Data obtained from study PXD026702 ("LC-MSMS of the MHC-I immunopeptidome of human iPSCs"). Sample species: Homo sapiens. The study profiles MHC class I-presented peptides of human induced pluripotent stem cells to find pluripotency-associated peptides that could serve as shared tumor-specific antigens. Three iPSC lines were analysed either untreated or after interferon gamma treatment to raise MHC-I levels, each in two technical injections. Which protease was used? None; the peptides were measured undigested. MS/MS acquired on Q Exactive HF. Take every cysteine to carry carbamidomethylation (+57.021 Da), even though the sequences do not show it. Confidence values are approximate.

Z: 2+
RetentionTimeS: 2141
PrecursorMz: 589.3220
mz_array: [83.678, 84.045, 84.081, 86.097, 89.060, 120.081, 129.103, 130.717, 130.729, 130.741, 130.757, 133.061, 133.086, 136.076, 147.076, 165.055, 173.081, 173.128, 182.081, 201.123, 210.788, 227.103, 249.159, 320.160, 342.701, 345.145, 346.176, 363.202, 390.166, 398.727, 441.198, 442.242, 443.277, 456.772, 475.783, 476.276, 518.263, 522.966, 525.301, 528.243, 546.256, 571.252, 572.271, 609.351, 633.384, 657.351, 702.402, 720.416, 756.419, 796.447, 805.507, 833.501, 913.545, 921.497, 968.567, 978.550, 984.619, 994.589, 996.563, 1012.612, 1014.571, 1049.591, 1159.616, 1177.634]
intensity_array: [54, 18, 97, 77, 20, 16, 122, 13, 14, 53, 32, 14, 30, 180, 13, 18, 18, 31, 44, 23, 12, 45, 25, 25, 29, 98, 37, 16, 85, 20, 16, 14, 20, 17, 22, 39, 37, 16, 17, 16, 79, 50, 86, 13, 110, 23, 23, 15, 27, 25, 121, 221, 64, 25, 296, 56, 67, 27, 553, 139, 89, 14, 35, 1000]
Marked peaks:
182.081: y1
345.145: y2
633.384: b5
720.416: b6
833.501: b7
996.563: b8
702.402: b6-H2O
978.550: b8-H2O
805.507: a7
968.567: a8
1177.634: p
84.081: immonium K-NH3
86.097: immonium L/I
136.076: immonium Y
Assignment: RKYGKSLYY
Reliability: 98%
Competing matches: n/a
Error: +0.3 ppm
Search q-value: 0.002
Measured neutral mass: 1176.629 Da
Stretches of unproven order: R1-K5